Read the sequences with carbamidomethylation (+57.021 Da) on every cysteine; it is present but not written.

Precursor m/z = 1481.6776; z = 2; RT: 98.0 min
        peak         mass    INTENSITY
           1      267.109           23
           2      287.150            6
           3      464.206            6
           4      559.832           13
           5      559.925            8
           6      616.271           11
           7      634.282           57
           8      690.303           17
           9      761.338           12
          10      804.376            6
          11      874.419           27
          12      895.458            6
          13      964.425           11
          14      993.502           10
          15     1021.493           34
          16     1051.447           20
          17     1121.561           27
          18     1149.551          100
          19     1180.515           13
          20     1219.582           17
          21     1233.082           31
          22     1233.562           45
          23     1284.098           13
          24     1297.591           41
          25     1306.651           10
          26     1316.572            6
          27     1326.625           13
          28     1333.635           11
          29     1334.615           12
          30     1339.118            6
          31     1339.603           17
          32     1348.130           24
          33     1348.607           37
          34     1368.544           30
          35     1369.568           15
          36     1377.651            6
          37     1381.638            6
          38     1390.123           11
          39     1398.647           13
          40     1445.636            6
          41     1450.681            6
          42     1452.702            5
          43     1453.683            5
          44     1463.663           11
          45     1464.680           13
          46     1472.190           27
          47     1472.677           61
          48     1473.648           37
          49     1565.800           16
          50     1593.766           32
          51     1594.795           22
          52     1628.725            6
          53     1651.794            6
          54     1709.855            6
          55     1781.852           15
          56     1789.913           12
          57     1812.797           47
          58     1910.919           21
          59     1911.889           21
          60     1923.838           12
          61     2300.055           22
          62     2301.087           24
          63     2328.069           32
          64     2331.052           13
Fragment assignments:
634.282,y5
804.376,y7
964.425,y8
1051.447,y9
1180.515,y10
1368.544,y12
1628.725,y14
1812.797,y16
464.206,b3
690.303,b5
761.338,b6
874.419,b7
1021.493,b8
1149.551,b9
1333.635,b11
1593.766,b13
1781.852,b15
1910.919,b16
2328.069,b20
1233.082,b21++
1297.591,b22++
1348.130,b23++
1398.647,b24++
616.271,y5-H2O
1923.838,y17-NH3
287.150,b2-NH3
1463.663,b12-NH3
1339.118,b23-H2O++
1339.603,b23-NH3++
1390.123,b24-NH3++
993.502,a8
1121.561,a9
1565.800,a13
2300.055,a20
1472.190,parent-H2O++
1472.677,parent-NH3++
267.109,int(HE)
Sequence: FRCPEALFQPSFLGMESCGIHETTF via the M+1 peak
Reliability: 0.90
PTMs: only the fixed ones
Formula: C132H193N33O39S3
Monoisotopic mass: 2960.3296 Da
Explained intensity: 69%
Bond coverage: 17 of 24

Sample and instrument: Organism: Homo sapiens. Fragmented by HCD.